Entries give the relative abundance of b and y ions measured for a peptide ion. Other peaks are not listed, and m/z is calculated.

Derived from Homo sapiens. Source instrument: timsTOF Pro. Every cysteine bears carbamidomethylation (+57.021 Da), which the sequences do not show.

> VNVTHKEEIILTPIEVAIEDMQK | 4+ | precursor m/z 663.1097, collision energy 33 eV
406.212 23 y_3
414.235 26 b_4
521.239 40 y_4
525.783 100 b_9^2+
551.294 36 b_5
582.325 67 b_10^2+
638.867 44 b_11^2+
650.281 59 y_5
679.389 29 b_6
689.390 44 b_12^2+
737.917 48 b_13^2+
763.365 78 y_6
794.459 26 b_14^2+
808.431 23 b_7
834.403 52 y_7
858.980 35 b_15^2+
933.471 9 y_8
937.474 12 b_8
1062.514 35 y_9
1163.642 15 b_10
1276.726 4 b_11
1377.774 10 b_12

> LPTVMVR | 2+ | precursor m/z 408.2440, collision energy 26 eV
274.187 46 y_2
405.228 73 y_3
504.296 64 y_4
605.344 78 y_5
641.369 68 b_6
702.397 100 y_6

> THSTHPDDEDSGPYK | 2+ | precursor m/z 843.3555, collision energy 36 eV
239.114 76 b_2
407.229 29 y_3
464.250 59 y_4
551.282 37 y_5
564.253 83 b_5
666.309 86 y_6
795.352 80 y_7
910.379 30 y_8
1122.459 100 y_10
1135.429 45 b_10
1259.517 50 y_11
1279.482 60 b_12

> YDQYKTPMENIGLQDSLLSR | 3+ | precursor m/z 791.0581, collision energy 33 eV
262.151 37 y_2
279.098 8 b_2
375.235 35 y_3
407.156 8 b_3
409.722 29 y_7^2+
448.711 25 b_7^2+
466.264 47 y_8^2+
488.319 23 y_4
494.775 43 y_9^2+
514.231 28 b_8^2+
551.317 33 y_10^2+
570.219 40 b_4
575.351 50 y_5
578.753 10 b_9^2+
608.338 7 y_11^2+
635.774 40 b_10^2+
690.378 100 y_6
692.316 60 b_11^2+
698.314 20 b_5
720.827 58 b_12^2+
777.369 38 b_13^2+
786.906 33 y_14^2+
799.362 24 b_6
818.437 61 y_7
837.430 7 y_15^2+
841.398 36 b_14^2+
898.912 27 b_15^2+
931.521 27 y_8
942.428 44 b_16^2+
983.009 9 y_17^2+
988.542 76 y_9
1027.455 24 b_8
1047.038 20 y_18^2+
1055.512 35 b_18^2+
1101.626 18 y_10
1104.552 20 y_19^2+
1156.498 24 b_9
1270.541 20 b_10
1344.712 22 y_12

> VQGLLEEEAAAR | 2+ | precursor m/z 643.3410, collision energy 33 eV
228.134 21 b_2
285.156 79 b_3
317.193 32 y_3
388.230 37 y_4
398.240 52 b_4
511.324 24 b_5
517.273 68 y_5
640.366 61 b_6
646.315 100 y_6
775.358 72 y_7
888.442 91 y_8
898.452 8 b_8
1001.526 31 y_9
1040.526 40 b_10
1058.548 87 y_10